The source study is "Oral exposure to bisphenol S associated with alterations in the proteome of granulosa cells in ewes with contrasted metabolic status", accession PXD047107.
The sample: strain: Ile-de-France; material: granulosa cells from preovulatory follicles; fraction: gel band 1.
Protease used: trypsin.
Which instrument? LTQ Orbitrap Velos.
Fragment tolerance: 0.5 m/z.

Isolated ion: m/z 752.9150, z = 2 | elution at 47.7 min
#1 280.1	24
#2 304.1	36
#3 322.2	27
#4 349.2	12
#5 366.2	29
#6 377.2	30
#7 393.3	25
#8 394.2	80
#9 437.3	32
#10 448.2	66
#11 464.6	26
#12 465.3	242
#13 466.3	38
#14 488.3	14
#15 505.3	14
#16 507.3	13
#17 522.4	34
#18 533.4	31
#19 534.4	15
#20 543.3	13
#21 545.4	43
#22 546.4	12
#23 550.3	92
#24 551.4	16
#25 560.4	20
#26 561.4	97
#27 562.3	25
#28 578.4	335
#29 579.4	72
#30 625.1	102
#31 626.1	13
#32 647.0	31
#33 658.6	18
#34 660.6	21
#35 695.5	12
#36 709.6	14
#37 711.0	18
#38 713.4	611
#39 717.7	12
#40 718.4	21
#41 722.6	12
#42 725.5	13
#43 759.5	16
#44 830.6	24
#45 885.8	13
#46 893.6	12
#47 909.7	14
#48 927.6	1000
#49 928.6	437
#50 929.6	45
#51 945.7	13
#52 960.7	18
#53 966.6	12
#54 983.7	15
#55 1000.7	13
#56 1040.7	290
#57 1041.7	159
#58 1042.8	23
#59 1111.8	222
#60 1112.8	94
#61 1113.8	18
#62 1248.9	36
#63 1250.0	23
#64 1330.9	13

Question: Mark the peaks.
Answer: 304.1 [y2 +ER], 488.3 [y4 +AL], 545.4 [y5 +G], 927.6 [y9], 464.6 [y9²⁺], 1040.7 [y10 +L], 1111.8 [y11 +A], 1248.9 [y12 +H], 625.1 [y12²⁺], 660.6 [y13²⁺ +A], 394.2 [b4], 465.3 [b5 +A], 578.4 [b6 +L], 960.7 [b10], 377.2 [b4-NH3], 448.2 [b5-NH3], 560.4 [b6-H2O], 561.4 [b6-NH3], 366.2 [a4], 437.3 [a5], 550.3 [a6], 718.4 [a8], 466.3 [b5+i], 546.4 [y5+i], 562.3 [b6-NH3+i], 579.4 [b6+i], 928.6 [y9+i], 1041.7 [y10+i], 1112.8 [y11+i], 1250.0 [y12+i]

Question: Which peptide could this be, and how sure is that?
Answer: NAAHALPATLGALER (99%)

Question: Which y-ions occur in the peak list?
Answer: y2, y4, y5, y9, y10, y11, y12 and y13.

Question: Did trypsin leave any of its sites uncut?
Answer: The peptide contains none.

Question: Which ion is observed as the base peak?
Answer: The m/z 927.6 peak is y9, meaning the last 9 residues (PATLGALER), charge 1+.